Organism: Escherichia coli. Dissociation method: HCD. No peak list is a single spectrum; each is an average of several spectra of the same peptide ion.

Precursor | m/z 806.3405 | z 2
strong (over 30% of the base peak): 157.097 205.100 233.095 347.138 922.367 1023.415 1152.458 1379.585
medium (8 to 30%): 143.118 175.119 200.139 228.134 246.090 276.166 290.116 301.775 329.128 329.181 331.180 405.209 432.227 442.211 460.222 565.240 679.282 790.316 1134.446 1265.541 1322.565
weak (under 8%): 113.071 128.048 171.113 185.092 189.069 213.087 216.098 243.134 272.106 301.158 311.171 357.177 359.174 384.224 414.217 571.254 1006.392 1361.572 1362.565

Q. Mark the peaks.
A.
175.119: y1 +R
276.166: y2 +T
405.209: y3 +E
565.240: y4 +C[+57.0215]
679.282: y5 +N
922.367: y7 +DQ
1023.415: y8 +T
1152.458: y9 +E
1265.541: y10 +I
1322.565: y11 +G
1379.585: y12 +G
233.095: b2 +TM
290.116: b3 +G
347.138: b4 +G
460.222: b5 +I
790.316: y6-NH3
1006.392: y8-NH3
1134.446: y9-H2O
1361.572: y12-H2O
1362.565: y12-NH3
272.106: b3-H2O
329.128: b4-H2O
442.211: b5-H2O
571.254: b6-H2O
205.100: a2
432.227: a5
143.118: int. GI-CO
171.113: int. GI
189.069: int. MG
228.134: int. GGI
243.134: int. IE
246.090: int. MGG
357.177: int. GGIE
359.174: int. MGGI

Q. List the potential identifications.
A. TMGGIETDQNC[+57.0215]ETR (confidence 0.99)